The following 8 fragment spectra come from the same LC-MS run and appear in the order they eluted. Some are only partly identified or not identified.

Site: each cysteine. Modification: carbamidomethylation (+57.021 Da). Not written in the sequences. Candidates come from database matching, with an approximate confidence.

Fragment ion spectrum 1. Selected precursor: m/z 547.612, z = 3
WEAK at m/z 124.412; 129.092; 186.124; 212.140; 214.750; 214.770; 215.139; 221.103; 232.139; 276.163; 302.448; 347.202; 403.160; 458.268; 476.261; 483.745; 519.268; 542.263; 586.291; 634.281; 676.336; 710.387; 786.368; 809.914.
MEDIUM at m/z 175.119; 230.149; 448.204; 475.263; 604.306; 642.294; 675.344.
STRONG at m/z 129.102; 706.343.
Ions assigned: y1 +R = 175.12, y2 +T = 276.16, y3 +A = 347.20, y4 +Q = 475.26, y5 +E = 604.31, y6 +A = 675.34, y11^2 = 642.29, y12^2 +K = 706.34, b2 +TK = 230.15, b8^2 = 483.75, b9^2 +A = 519.27, y5-H2O = 586.29, y7-H2O = 786.37, b2-H2O = 212.14
Candidates, best first:
  TKKQELSEAEQATR, carrying a sodium ion in place of a proton (+21.982 Da) at an undetermined site - 90%
From protein: Complement C3 (C3, P01024); Organism: Homo sapiens

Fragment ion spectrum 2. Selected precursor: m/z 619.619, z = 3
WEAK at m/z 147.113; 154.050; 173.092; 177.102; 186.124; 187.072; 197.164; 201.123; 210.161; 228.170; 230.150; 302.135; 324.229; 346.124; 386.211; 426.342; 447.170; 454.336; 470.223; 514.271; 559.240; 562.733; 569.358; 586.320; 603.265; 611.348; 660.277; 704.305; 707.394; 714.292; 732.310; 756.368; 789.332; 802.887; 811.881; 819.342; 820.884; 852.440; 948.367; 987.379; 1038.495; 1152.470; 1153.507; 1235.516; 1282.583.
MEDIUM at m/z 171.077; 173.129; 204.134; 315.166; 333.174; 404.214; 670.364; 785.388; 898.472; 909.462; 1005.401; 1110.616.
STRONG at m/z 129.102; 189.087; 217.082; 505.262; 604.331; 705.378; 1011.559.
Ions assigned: y1 +K = 147.11, y2 +G = 204.13, y3 +E = 333.17, y4 +A = 404.21, y5 +T = 505.26, y6 +V = 604.33, y7 +T = 705.38, y8 +F = 852.44, y9 +G = 909.46, y10 +E = 1038.50, y12 +EN(deam) = 1282.58, y14^2 +TK = 756.37, y15^2 +E = 820.88, b2 +SE = 217.08, b3 +E = 346.12, b4 +T = 447.17, b6 +KE = 704.31, b7 +N(deam) = 819.34, b8 +E = 948.37, b9 +G = 1005.40, b10 +F = 1152.47, y1-H2O = 129.10, y2-H2O = 186.12, y3-H2O = 315.17, y6-H2O = 586.32, y15-H2O^2 = 811.88, b9-H2O = 987.38, b11-H2O = 1235.52, a2 = 189.09, internal-TA = 173.09, internal-TV-CO = 173.13, internal-EG = 187.07, internal-TV = 201.12, internal-TK = 230.15, internal-TAE = 302.14
Candidates, best first:
  SEETKEN(deam)EGFTVTAEGK - 99%
Formula: C77H121N19O34; Calculated mass: 1855.8323 Da; Backbone bonds with an ion: 15 of 16; From protein: Complement C3 (C3, P01024); Organism: Homo sapiens

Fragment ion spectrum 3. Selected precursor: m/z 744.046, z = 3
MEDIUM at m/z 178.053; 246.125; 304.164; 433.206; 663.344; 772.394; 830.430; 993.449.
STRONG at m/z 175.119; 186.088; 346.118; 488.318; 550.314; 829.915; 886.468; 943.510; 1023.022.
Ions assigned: y1 +R = 175.12, y4 +LSL = 488.32, y9^2 = 550.31, y14^2 = 829.92, y15^2 +I = 886.47, y17^2 +CI = 1023.02, b2 +GQ = 186.09, b3 +C = 346.12
Candidates, best first:
  GQCIINSN(deam)KDDRPKDLSLR - 50%
  GQCIIN(deam)SNKDDRPKDLSLR - 35%
Same sequence; the site is what is uncertain.
From protein: Afamin (AFM, P43652); Organism: Homo sapiens

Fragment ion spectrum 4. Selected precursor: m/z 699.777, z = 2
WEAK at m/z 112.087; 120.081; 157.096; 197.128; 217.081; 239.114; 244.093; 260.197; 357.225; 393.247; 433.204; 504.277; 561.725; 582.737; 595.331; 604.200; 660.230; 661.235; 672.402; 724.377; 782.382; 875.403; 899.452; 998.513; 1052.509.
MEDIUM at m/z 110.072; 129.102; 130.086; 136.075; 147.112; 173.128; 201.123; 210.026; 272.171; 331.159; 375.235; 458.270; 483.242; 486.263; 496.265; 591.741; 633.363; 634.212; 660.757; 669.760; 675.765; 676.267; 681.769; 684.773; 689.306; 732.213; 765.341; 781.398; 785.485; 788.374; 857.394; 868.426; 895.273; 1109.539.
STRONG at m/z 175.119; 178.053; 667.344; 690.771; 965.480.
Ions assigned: none
Candidates, best first: no reliable match

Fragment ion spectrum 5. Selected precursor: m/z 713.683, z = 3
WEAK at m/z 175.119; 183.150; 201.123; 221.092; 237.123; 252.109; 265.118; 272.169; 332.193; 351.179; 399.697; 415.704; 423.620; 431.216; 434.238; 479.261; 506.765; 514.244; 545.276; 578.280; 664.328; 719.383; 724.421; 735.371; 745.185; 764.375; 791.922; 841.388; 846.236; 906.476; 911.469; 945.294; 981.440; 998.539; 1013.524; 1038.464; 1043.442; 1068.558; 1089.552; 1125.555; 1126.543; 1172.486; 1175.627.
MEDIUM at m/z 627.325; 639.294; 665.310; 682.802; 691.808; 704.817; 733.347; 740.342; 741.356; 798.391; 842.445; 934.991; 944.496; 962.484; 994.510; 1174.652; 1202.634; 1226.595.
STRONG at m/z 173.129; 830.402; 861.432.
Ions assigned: y5 = 578.28, y6 +S = 665.31, y7 +V = 764.38, y8 +P = 861.43, y8^2 = 431.22, y9 +T = 962.48, y10 +Y = 1125.56, y11 +T = 1226.60, b2 +HN = 252.11, b3 +V = 351.18, b4 +Y = 514.24, b5 +I = 627.33, b9 = 1013.52, y4-H2O^2 = 237.12
Candidates, best first:
  HNVYIN(deam)GITYTPVSSTNEK with an M+1 precursor - 80%

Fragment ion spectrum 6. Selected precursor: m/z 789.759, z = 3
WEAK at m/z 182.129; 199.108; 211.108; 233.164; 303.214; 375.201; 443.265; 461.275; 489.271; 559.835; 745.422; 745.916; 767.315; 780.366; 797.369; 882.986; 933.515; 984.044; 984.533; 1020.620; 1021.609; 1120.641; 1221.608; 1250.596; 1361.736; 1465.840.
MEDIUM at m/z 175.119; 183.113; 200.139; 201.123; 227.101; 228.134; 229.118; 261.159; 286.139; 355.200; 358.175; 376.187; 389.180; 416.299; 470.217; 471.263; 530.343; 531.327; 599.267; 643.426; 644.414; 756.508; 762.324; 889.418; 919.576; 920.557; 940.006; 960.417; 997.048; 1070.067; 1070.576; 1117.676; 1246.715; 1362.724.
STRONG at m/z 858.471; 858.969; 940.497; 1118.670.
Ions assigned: y1 +R = 175.12, y2 +K = 303.21, y3 +I = 416.30, y4 +N = 530.34, y5 +L = 643.43, y6 +I = 756.51, y7 +Y = 919.58, y8 +T = 1020.62, y9 +P = 1117.68, y10 +E = 1246.72, y11 +D = 1361.74, y12^2 +K = 745.42, y14^2 +PE = 858.47, y15^2 +Y = 940.01, b2 +Q(deam)V = 229.12, b3 +F = 376.19, b4 +L = 489.27, b10 = 1250.60, y3-NH3^2 = 200.14, b2-H2O = 211.11, b3-H2O = 358.18, b4-H2O = 471.26, a2 = 201.12, a4 = 461.28, internal-PT = 199.11, internal-PE = 227.10, internal-LN = 228.13, internal-FL-CO = 233.16, internal-FL = 261.16, internal-PEK = 355.20, internal-PEKDE = 599.27, y14^2 13C = 858.97
Candidates, best first:
  Q(deam)VFLYPEKDEPTYILNIKR - 95%
Formula: C111H171N25O32; Calculated mass: 2366.2522 Da; Backbone bonds with an ion: 16 of 18; From protein: Apolipoprotein B-100 (APOB, P04114); Organism: Homo sapiens

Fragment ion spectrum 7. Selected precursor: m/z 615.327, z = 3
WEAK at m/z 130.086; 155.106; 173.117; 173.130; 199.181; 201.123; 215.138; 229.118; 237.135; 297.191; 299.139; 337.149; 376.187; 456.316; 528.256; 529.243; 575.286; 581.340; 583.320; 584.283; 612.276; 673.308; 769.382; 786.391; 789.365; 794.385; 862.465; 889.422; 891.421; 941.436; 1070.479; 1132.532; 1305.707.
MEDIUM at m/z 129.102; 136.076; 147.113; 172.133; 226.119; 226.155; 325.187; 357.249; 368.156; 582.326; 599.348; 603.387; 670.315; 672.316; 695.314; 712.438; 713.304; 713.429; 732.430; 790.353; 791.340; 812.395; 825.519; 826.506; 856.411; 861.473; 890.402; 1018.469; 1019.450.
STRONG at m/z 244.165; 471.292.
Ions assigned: y1 +K = 147.11, y5 = 471.29, y6 +Q = 599.35, y7 +I = 712.44, y8 +L = 825.52, b2 +VH = 237.14, b4 +Q(deam)Y = 529.24, b6 +FN(deam) = 791.34, b7 +V = 890.40, b8 +E = 1019.45, b9 +L = 1132.53, y1-H2O = 129.10, y1-NH3 = 130.09, y6-NH3 = 582.33, internal-PGA = 226.12, internal-PGAV = 325.19, Y immonium = 136.08
Candidates, best first:
  VHQ(deam)YFN(deam)VELIQPGAVK - 65%
  VHQYFN(deam)VELIQPGAVK with an M+1 precursor - 20%
The 1 Da shift has two readings: isotope or deamidation.
From protein: Complement C3 (C3, P01024); Organism: Homo sapiens

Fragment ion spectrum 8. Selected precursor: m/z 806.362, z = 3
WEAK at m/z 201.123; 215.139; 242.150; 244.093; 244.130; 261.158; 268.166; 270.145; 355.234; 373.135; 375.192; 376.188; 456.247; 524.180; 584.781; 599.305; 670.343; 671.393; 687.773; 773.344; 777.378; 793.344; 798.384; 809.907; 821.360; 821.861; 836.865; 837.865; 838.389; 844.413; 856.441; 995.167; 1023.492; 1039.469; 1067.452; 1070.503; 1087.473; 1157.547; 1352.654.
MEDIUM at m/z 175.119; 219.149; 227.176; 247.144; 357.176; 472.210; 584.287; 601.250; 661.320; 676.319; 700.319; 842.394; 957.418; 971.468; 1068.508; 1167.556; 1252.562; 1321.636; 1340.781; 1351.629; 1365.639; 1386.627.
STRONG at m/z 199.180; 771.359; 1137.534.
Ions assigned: y1 +R = 175.12, y3 +CH = 472.21, y4 +E = 601.25, y5 +V = 700.32, y6 +A = 771.36, y7 +A = 842.39, y8 +D = 957.42, y9 +L = 1070.50, y10 +P = 1167.56, y10^2 = 584.29, y12 +PS = 1351.63, y12^2 = 676.32, y15^2 +PGI = 809.91, b2 +LL = 227.18, b3 +Q = 355.23, a2 = 199.18, internal-LQ = 242.15, internal-QD = 244.09, internal-PGI = 268.17, internal-LQD = 357.18
Candidates, best first:
  LLQDEFPGIPSPLDAAVECHR plus an iron(III) ion in place of three protons (+52.911 Da), site not determined - 90%
From protein: Hemopexin (HPX, P02790); Organism: Homo sapiens

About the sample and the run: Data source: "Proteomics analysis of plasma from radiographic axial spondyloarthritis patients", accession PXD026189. Sample organism: Homo sapiens. Plasma depleted of six abundant proteins (Hu6 affinity cartridge), short SDS-PAGE migration, single band excised, trypsin digestion, label-free LC-MS/MS on Q Exactive HF. Sample conditions: material: depleted plasma; time: baseline; treatment: none (pre-treatment); clinical group: axial spondyloarthritis, responder. The protein sample was treated with trypsin for digestion. The data come from Q Exactive HF.